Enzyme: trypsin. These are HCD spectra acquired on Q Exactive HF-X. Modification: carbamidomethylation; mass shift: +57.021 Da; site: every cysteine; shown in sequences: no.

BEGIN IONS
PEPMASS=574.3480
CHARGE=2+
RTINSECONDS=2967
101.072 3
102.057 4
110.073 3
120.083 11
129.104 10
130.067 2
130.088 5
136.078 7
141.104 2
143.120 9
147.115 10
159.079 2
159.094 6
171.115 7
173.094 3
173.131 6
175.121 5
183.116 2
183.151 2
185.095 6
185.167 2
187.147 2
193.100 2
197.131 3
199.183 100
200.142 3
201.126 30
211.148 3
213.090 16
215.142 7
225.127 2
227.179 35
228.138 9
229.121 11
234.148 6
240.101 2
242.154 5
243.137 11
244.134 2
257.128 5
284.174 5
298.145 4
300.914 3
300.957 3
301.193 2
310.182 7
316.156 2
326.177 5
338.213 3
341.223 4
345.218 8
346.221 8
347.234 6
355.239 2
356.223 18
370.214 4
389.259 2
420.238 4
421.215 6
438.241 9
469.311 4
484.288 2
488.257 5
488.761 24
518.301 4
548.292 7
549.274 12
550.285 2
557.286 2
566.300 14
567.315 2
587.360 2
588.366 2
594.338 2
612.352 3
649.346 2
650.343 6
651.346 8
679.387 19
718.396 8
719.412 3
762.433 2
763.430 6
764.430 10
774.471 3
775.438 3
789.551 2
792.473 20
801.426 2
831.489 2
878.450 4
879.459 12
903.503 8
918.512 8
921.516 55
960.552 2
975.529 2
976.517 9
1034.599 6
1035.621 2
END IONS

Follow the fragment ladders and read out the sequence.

Taking the precursor at m/z 574.3480 with its charge of 2+, we get a neutral mass of 1146.681 Da.

Starting from water plus a proton (19.018), the y series reads from the C-terminus:
y1 147.115: +128.097 = K
y2 310.182: +163.067 = Y
y3 438.241: +128.059 = Q
y4 566.300: +128.059 = Q
y5 679.387: +113.087 = L/I
y6 792.473: +113.086 = L/I
y7 921.516: +129.043 = E
y8 1034.599: +113.083 = L/I
Subtract the last y ion from the whole peptide (MH+): 113.09 = L/I

b ladder as read from the N-terminus, with a proton (1.007) as the base:
b2 227.179: +226.172 = tentatively L/I + L/I
b3 356.223: +129.044 = E
b4 469.311: +113.088 = L/I

Peptide matched to the spectrum: LIELIQQYK, computed mass 1146.665 Da. The steps do not tell L from I, so the letters chosen there are not shown by the ladders.

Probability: 0.99
Fragment matches: a2 199.183; y7 921.516; b2 227.179; y6 792.473; y5 679.387; b3 356.223; y4 566.300; y4-17 549.274; int(IE) 243.137; y1-18 129.104; y1 147.115; y3 438.241; y7-18 903.503; int(IE-28) 215.142; y4-18 548.292; y2 310.182; Y immonium 136.078; y3-17 421.215; y8 1034.599; int(QQ) 257.128; y1-17 130.088; int(IQ) 242.154; b4 469.311; E immonium 102.057; int(IQQ) 370.214; Q immonium 101.072; y6-17 775.438; b3-18 338.213; int(LIQ) 355.239; int(IE-18) 225.127
Probably mixed in: VAPDIMETLR (2+), giving b2 171.115; y1 175.121; y3 389.259; y4 518.301; y5 649.346; y6 762.433